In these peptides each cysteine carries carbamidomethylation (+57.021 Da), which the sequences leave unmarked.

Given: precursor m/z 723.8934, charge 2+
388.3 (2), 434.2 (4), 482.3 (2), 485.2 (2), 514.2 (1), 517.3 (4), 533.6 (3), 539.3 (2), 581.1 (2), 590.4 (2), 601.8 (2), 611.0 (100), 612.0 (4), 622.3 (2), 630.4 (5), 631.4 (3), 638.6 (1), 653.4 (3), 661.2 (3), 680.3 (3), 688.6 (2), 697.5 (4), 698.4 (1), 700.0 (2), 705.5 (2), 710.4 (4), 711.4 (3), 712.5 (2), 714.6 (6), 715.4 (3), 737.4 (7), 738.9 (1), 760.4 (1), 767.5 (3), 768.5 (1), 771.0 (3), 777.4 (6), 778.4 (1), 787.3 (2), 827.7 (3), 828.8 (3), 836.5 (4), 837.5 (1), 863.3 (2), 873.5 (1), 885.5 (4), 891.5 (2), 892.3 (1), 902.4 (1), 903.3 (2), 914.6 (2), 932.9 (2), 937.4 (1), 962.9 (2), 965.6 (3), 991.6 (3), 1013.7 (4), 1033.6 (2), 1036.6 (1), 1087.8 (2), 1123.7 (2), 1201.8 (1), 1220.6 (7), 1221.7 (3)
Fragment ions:
mz,ion
434.2,y4
680.3,y6
737.4,y7
836.5,y8
965.6,y9
1220.6,y12
611.0,y12^2
710.4,b7
767.5,b8
1013.7,b10
768.5,b8 13C
837.5,y8 13C
1221.7,y12 13C
First choice: LIPSAEVGFVGMAR
Match probability: 99%
PTMs: none; Elemental formula: C65H107N17O18S; Calculated monoisotopic mass: 1445.7701 Da; Error: +1.5 ppm; Matched intensity: 55%; Bonds covered: 6 of 13; Observed mass: 1445.772 Da

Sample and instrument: The specimen is from Cutibacterium granulosum DSM 20700. Enzyme used for proteolysis: trypsin. The mass spectrometer used was Orbitrap Fusion Lumos, with CID as the fragmentation method. Fragment m/z values are accurate only to about 0.5.